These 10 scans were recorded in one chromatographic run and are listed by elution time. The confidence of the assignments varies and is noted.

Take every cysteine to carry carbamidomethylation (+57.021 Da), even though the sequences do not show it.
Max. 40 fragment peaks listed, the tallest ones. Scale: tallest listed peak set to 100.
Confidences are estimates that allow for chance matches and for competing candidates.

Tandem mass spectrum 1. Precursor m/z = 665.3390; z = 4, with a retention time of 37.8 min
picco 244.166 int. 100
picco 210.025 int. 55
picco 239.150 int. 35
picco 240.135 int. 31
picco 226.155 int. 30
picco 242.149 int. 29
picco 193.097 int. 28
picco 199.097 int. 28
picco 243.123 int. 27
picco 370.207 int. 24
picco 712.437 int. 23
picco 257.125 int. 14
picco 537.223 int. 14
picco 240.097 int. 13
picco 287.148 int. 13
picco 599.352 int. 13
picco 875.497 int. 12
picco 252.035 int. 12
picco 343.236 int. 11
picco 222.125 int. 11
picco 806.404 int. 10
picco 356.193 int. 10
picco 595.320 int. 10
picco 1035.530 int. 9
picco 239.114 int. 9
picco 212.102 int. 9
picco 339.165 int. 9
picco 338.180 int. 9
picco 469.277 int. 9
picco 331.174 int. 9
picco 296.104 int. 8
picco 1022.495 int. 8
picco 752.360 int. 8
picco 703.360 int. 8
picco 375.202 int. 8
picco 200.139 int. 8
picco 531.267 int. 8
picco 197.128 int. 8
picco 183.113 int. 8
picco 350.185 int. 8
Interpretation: QKQIDYGKNTVGYQCYLQQVPK
Match probability: 90%
Mods: only the fixed ones; Bonds covered: 6 of 21; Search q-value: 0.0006; Measured neutral mass: 2657.327 Da
Explained peaks: y2 = 244.17; y3 = 343.24; y5 = 599.35; y6 = 712.44; y7 = 875.50; y8 = 1035.53; y2-H2O = 226.16; b2-H2O = 239.15; b2-NH3 = 240.14; b5-H2O = 595.32; internal QQV = 356.19; internal LQQ = 370.21; internal LQQV = 469.28

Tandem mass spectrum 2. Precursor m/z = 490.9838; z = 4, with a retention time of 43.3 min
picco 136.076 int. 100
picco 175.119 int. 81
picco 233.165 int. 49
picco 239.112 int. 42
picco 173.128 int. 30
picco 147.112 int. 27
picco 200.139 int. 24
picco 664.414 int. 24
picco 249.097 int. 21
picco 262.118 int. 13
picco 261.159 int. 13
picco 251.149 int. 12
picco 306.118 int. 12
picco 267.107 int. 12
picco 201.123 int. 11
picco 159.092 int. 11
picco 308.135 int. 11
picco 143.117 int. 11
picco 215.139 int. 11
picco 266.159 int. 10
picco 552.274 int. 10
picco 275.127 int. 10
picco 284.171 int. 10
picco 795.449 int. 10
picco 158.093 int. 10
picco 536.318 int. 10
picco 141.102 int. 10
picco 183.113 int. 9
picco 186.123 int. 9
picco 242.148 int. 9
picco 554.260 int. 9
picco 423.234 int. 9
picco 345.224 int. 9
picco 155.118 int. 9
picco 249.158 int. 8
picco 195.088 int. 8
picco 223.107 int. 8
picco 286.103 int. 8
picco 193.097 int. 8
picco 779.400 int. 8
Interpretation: FISECANVFNNLMHHK
Match probability: 90%
Mods: only the fixed ones; Bonds covered: 5 of 15; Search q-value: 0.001; Measured neutral mass: 1959.906 Da
Explained peaks: y1 = 147.11; y2 = 284.17; y4 = 552.27; y6 = 779.40; b2 = 261.16; y2-H2O = 266.16; a2 = 233.17

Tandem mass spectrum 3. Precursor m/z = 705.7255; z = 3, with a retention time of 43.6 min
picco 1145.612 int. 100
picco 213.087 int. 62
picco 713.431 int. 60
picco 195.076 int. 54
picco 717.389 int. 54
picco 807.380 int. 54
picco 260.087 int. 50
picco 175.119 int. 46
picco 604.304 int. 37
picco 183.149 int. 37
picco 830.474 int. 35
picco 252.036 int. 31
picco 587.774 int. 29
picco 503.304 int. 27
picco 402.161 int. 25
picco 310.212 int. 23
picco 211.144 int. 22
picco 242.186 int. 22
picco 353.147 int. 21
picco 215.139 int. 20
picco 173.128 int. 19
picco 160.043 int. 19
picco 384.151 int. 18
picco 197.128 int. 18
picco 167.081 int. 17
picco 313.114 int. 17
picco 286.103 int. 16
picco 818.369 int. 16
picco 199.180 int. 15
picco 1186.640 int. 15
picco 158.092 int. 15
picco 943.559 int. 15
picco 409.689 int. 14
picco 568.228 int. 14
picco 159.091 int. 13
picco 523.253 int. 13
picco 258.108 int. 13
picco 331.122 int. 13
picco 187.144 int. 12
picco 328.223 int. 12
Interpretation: SGDAAIITLKPIKPFCVER
Match probability: 90%
Mods: only the fixed ones; Bonds covered: 6 of 18; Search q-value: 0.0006; Measured neutral mass: 2114.155 Da
Explained peaks: y1 = 175.12; y6 = 807.38; y9 = 1145.61; b3 = 260.09; b4 = 331.12; b5 = 402.16; y1-NH3 = 158.09; b4-H2O = 313.11; b5-H2O = 384.15; internal DAA = 258.11; internal IIT-H2O = 310.21; internal IIT = 328.22
Likely co-fragmented peptide: CQHAAHIINELILTAQER (3+, m/z 706.37): b5 = 568.23; y5 = 604.30; y6 = 717.39; b7 = 818.37; y7 = 830.47; y8 = 943.56; y10 = 1186.64

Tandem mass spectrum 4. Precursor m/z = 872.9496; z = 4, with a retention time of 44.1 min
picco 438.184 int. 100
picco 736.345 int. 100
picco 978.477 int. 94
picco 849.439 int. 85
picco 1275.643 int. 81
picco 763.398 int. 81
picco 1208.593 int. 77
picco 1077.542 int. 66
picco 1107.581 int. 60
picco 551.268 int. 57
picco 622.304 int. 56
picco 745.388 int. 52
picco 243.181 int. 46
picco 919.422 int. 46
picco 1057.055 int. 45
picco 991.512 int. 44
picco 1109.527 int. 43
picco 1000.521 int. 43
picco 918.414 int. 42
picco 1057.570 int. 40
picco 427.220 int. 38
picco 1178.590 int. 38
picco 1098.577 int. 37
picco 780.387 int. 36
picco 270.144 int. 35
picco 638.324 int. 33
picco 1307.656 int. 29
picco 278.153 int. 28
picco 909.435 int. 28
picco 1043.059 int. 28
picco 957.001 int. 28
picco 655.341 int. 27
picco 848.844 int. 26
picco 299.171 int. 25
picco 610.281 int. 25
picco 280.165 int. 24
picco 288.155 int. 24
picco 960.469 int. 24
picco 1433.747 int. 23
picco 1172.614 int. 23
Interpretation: ALEGTKYPKPTVRPVCDSITPTVELNALCMK
Match probability: 90%
Mods: only the fixed ones; Bonds covered: 14 of 30; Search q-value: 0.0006; Measured neutral mass: 3487.769 Da
Explained peaks: y2 = 278.15; y3 = 438.18; y4 = 551.27; y5 = 622.30; y6 = 736.35; y7 = 849.44; y8 = 978.48; y9 = 1077.54; y10 = 1178.59; y11 = 1275.64; y11^2 = 638.32; y13^2 = 745.39; b7 = 763.40; b17^2 = 957.00; b18^2 = 1000.52; b19^2 = 1057.06; b20^2 = 1107.58; y8-H2O = 960.47; y14-NH3^2 = 780.39; b18-H2O^2 = 991.51; b20-H2O^2 = 1098.58; internal LNA = 299.17; internal PTVE = 427.22

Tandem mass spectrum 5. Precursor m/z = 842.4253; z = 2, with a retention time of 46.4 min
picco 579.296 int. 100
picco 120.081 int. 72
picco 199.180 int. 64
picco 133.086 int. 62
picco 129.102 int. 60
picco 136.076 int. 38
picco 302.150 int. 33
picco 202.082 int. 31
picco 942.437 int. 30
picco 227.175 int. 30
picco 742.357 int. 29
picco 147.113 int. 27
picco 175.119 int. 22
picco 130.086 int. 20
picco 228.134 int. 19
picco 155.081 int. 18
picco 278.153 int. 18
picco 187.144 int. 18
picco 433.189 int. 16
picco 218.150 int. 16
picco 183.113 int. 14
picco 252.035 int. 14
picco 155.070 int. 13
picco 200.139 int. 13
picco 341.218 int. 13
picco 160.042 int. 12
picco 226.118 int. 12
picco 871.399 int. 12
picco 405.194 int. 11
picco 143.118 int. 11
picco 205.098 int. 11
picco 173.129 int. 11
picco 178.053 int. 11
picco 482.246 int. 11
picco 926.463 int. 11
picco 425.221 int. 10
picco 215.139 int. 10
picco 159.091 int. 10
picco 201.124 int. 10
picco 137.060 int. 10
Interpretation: LLNSSNIAEYPGFMK
Match probability: 99%
Mods: none; Bonds covered: 10 of 14; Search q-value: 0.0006; Measured neutral mass: 1682.836 Da
Explained peaks: y1 = 147.11; y2 = 278.15; y3 = 425.22; y4 = 482.25; y5 = 579.30; y6 = 742.36; y7 = 871.40; y8 = 942.44; b2 = 227.18; b3 = 341.22; y1-H2O = 129.10; y1-NH3 = 130.09; a2 = 199.18; internal PG = 155.08; internal LN-CO = 200.14; internal NS = 202.08; internal GF = 205.10; internal LN = 228.13; internal PGF = 302.15; internal PGFM = 433.19; imm(F) = 120.08; imm(Y) = 136.08

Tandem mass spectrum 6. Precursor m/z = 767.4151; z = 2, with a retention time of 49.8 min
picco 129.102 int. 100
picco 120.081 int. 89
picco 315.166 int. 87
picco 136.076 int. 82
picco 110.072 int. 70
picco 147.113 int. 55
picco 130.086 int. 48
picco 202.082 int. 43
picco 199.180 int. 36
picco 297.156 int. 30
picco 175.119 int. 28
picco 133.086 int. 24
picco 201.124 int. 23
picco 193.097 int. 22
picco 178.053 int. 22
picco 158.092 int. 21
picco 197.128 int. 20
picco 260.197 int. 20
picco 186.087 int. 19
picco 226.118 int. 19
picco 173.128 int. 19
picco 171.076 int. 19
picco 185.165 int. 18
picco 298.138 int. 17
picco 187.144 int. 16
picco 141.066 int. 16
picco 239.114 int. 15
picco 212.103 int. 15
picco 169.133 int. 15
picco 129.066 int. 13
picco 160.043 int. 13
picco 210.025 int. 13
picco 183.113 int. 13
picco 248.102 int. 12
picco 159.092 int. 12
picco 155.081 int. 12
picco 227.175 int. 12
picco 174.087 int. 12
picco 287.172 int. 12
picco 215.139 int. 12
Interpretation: NSLVAEAYNQLAIK
Match probability: 90%
Mods: none; Bonds covered: 4 of 13; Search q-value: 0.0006; Measured neutral mass: 1532.816 Da
Explained peaks: y1 = 147.11; y2 = 260.20; b2 = 202.08; b3 = 315.17; y1-H2O = 129.10; y1-NH3 = 130.09; b3-H2O = 297.16; b3-NH3 = 298.14; a2 = 174.09; a3 = 287.17; imm(Y) = 136.08

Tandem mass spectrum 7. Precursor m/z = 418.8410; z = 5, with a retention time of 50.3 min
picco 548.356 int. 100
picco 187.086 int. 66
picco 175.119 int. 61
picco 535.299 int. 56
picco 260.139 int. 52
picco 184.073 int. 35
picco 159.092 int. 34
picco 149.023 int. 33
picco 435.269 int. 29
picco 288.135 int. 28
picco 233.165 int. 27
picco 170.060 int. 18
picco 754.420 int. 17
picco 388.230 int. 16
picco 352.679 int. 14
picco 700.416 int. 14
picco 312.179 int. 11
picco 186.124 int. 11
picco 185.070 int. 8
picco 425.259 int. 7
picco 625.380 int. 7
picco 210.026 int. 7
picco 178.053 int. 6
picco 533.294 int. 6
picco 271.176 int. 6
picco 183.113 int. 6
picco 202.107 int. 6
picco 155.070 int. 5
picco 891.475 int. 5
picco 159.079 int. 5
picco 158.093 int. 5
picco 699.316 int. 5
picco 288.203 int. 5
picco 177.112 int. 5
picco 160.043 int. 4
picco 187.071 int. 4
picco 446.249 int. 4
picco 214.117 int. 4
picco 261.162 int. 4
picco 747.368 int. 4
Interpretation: FIGELGKLDLIHESILHR
Match probability: 90%
Mods: none; Bonds covered: 7 of 17; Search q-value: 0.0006; Measured neutral mass: 2089.169 Da
Explained peaks: y1 = 175.12; y2 = 312.18; y3 = 425.26; y5 = 625.38; y6 = 754.42; y7 = 891.48; y7^2 = 446.25; b2 = 261.16; y1-NH3 = 158.09; b10-NH3^2 = 535.30; a2 = 233.17

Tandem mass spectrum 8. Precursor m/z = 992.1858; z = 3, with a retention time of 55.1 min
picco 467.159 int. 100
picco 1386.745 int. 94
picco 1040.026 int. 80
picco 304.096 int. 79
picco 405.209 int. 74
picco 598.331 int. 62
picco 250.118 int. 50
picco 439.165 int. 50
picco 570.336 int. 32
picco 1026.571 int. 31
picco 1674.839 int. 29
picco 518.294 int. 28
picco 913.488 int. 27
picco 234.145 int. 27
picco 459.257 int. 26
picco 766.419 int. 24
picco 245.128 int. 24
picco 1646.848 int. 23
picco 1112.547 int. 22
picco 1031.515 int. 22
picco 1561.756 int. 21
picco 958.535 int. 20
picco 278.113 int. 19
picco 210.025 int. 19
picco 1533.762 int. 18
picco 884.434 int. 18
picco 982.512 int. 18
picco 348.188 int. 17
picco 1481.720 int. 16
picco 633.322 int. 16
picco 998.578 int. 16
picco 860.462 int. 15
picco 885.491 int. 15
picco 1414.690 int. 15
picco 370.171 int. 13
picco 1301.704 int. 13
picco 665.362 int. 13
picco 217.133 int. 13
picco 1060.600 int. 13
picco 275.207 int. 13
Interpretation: KIGYNPATIPFVPVSGWTGENISSPSQK
Match probability: 60%
Measured neutral mass: 2973.536 Da
Explained peaks: y4 = 459.26; y6 = 633.32; y8 = 860.46; b9 = 958.54; b12 = 1301.70; b27^2 = 1414.69

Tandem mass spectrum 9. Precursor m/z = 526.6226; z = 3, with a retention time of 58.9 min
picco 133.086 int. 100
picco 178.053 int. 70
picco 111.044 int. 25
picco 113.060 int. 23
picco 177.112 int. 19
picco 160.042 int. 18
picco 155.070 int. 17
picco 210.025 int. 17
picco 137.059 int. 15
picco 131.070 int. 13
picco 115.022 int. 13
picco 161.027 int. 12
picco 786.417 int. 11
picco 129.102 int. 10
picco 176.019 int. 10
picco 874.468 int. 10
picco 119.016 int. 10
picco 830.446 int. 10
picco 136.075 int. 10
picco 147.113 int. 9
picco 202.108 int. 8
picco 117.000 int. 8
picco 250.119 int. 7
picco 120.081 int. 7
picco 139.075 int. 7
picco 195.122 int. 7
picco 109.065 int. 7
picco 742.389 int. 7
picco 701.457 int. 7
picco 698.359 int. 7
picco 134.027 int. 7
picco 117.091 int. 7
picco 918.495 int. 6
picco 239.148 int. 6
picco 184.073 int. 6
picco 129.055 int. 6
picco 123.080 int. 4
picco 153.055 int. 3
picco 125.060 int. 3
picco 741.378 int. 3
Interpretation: NYDAAQTLVQTLIK
Match probability: 60%
Measured neutral mass: 1576.846 Da
Explained peaks: y1 = 147.11; y6 = 701.46; y1-H2O = 129.10; a2 = 250.12; imm(Y) = 136.08

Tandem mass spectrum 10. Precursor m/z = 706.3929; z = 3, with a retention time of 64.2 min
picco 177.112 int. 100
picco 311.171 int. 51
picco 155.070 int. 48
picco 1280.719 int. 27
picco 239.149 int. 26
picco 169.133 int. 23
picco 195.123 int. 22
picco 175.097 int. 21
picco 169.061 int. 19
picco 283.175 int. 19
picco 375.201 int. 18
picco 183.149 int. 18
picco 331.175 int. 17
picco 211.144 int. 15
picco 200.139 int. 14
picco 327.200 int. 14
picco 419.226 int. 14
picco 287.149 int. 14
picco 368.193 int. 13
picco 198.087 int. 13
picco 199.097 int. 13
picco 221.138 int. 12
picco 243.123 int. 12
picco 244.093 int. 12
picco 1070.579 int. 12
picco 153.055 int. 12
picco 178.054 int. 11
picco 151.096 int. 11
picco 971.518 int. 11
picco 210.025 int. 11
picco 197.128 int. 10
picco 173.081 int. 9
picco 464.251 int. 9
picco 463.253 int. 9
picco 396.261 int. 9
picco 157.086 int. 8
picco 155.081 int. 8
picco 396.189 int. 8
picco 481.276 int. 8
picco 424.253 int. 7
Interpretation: EGGLGPVNIPLVSDLTHSIAK
Match probability: 60%
Measured neutral mass: 2116.157 Da
Explained peaks: y9 = 971.52; y10 = 1070.58; y12 = 1280.72; b3 = 244.09; y2-H2O = 200.14; b2-H2O = 169.06; b5-H2O = 396.19

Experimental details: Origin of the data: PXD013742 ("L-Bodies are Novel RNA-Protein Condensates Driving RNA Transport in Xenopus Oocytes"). Derived from Xenopus laevis. The study isolates L-bodies, RNA-protein condensates involved in RNA localization in Xenopus oocytes, and characterizes their proteome. Cross-linked stage II oocyte lysate was separated by size-exclusion chromatography, and void-volume fraction pools were immunoprecipitated with antibodies against an hnRNP protein or Staufen, or with control IgG, for LC-MS/MS. Formaldehyde cross-linked oocyte lysate, Sephacryl S400 size-exclusion, immunoprecipitation of void fractions, tryptic digestion, C18 Sep-Pak desalting; 90 min reversed-phase C18 gradient on Agilent 1200 HPLC with Q Exactive Plus. Sample conditions: material: oocyte lysate, cross-linked, size-exclusion void-volume fractions; time: stage II oocyte. Peptides were produced with trypsin as the protease.